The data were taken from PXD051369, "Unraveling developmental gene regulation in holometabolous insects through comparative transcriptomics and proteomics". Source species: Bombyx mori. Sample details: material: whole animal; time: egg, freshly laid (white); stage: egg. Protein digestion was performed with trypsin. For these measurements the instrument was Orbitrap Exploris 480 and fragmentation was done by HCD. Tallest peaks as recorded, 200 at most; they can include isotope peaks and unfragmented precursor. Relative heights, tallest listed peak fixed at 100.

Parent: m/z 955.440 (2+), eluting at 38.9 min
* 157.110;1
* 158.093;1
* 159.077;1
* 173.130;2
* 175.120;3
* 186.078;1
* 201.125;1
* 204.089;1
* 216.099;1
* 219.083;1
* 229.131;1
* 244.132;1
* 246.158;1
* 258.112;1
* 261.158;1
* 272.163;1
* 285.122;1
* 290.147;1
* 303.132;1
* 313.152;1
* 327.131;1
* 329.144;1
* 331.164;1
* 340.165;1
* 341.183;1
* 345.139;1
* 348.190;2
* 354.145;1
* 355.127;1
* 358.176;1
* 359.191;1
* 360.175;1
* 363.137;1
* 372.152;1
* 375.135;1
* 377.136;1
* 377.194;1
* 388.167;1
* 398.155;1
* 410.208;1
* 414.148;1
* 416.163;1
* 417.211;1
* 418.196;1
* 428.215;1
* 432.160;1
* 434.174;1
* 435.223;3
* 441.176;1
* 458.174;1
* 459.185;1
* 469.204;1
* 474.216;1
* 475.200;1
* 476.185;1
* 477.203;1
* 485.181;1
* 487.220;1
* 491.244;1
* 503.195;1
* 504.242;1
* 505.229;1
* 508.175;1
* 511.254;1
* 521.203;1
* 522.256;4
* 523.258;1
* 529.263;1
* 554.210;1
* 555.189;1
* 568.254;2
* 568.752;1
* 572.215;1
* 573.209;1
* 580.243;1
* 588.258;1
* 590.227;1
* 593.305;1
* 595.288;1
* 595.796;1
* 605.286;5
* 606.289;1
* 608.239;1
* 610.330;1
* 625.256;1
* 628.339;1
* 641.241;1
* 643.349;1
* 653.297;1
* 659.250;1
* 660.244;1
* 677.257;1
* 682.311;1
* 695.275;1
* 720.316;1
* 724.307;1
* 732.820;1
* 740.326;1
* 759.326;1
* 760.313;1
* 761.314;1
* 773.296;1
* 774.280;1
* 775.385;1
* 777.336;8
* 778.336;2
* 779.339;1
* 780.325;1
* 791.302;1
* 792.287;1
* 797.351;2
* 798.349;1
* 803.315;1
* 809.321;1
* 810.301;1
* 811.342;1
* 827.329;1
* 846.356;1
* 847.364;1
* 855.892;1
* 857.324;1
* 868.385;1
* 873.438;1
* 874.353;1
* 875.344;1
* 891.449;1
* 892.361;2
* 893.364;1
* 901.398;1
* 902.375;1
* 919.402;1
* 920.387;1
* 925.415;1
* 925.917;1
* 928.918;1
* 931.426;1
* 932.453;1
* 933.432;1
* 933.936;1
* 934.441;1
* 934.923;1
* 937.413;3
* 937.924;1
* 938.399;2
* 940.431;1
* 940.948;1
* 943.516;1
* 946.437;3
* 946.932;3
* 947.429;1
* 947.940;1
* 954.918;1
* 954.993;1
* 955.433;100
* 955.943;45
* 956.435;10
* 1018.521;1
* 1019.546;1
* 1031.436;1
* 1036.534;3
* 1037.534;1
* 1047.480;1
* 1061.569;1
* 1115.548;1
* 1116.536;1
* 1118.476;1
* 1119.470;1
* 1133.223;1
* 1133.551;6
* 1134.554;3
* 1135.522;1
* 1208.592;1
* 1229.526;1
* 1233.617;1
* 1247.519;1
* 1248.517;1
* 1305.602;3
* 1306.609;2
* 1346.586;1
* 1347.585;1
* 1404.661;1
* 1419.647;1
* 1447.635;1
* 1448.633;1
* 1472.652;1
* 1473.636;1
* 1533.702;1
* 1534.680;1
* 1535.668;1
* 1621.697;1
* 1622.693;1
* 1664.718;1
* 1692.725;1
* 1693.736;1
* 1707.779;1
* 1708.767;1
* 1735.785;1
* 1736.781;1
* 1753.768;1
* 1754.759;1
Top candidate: SIASSTVESRN(deam)GDNNMAR
Chance of being right: 0.99
Mods: deamidation on N11; Chemical formula: C73H124N26O32S; Explained intensity: 24%; Backbone bonds with an ion: 13 of 17; Precursor neutral mass: 1908.865 Da
Identified fragments: 157.110 -> y1-H2O, 158.093 -> y1-NH3, 159.077 -> int. AS, 173.130 -> a2, 175.120 -> y1, 201.125 -> b2, 229.131 -> y2-NH3, 246.158 -> y2, 272.163 -> b3, 341.183 -> b4-H2O, 359.191 -> b4, 360.175 -> y3-NH3, 377.194 -> y3, 428.215 -> b5-H2O, 474.216 -> y4-NH3, 491.244 -> y4, 529.263 -> b6-H2O, 568.254 -> y10++, 568.752 -> y10++ isotope, 588.258 -> y5-NH3, 605.286 -> y5, 606.289 -> y5 isotope, 628.339 -> b7-H2O, 653.297 -> b13++, 682.311 -> y12++, 720.316 -> y6, 759.326 -> y7-H2O, 760.313 -> y7-NH3, 761.314 -> y7-NH3 isotope, 775.385 -> b8, 777.336 -> y7, 778.336 -> y7 isotope, 779.339 -> y7 2nd isotope, 811.342 -> y15-NH3++, 868.385 -> b17++, 874.353 -> y8-H2O, 875.344 -> y8-NH3, 892.361 -> y8, 893.364 -> y8 isotope, 946.437 -> precursor-H2O++, 946.932 -> precursor-H2O++ isotope, 947.429 -> precursor-H2O++ 2nd isotope, 1018.521 -> b10, 1031.436 -> y9-NH3, 1115.548 -> b11-H2O, 1116.536 -> b11-NH3, 1118.476 -> y10-NH3, 1119.470 -> y10-NH3 isotope, 1133.551 -> b11, 1134.554 -> b11 isotope, 1247.519 -> y11-NH3, 1248.517 -> y11-NH3 isotope, 1305.602 -> b13, 1306.609 -> b13 isotope, 1346.586 -> y12-NH3, 1347.585 -> y12-NH3 isotope, 1419.647 -> b14, 1447.635 -> y13-NH3, 1448.633 -> y13-NH3 isotope, 1533.702 -> b15, 1534.680 -> y14-NH3, 1621.697 -> y15-NH3, 1622.693 -> y15-NH3 isotope, 1664.718 -> b16, 1692.725 -> y16-NH3, 1693.736 -> y16-NH3 isotope, 1707.779 -> a17, 1735.785 -> b17, 1736.781 -> b17 isotope